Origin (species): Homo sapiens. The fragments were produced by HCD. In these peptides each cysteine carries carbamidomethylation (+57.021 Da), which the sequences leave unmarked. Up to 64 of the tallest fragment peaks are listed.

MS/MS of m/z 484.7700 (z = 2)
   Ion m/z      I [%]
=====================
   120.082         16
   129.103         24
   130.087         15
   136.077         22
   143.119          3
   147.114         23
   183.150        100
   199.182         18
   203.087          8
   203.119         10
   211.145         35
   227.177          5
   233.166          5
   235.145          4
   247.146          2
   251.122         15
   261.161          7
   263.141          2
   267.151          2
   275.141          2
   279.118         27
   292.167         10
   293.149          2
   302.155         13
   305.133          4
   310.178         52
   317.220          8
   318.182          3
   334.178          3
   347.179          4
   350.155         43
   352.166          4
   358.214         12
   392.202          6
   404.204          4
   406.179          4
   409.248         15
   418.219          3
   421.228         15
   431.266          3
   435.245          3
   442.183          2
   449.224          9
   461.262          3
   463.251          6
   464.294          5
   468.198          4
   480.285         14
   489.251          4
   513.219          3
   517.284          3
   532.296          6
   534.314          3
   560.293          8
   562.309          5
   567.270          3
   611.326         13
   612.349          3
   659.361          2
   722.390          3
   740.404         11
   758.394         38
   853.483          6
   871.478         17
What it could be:
1. PLFMAVYK (secure)
Modifications: none
Elemental formula: C48H73N9O10S
Theoretical neutral mass: 967.5201 Da
Error: +5.5 ppm
Share of listed intensity explained: 79%
Bond coverage: 7 of 7
Protein match: Glycerol-3-phosphate dehydrogenase [NAD(+)], cytoplasmic (GPD1, P21695)
Location: 320-327
Species: Homo sapiens
Neutral mass: 967.525 Da
Peak identities:
- 147.114: y1
- 310.178: y2
- 409.248: y3
- 480.285: y4
- 611.326: y5
- 758.394: y6
- 871.478: y7
- 211.145: b2
- 358.214: b3
- 489.251: b4
- 560.293: b5
- 659.361: b6
- 129.103: y1-H2O
- 130.087: y1-NH3
- 292.167: y2-H2O
- 293.149: y2-NH3
- 183.150: a2
- 461.262: a4
- 532.296: a5
- 203.087: int MA
- 233.166: int LF-CO
- 235.145: int VY-CO
- 251.122: int FM-CO
- 261.161: int LF
- 263.141: int VY
- 279.118: int FM
- 302.155: int MAV
- 334.178: int AVY
- 350.155: int FMA
- 392.202: int LFM
- 449.224: int FMAV
- 120.082: imm. F
- 136.077: imm. Y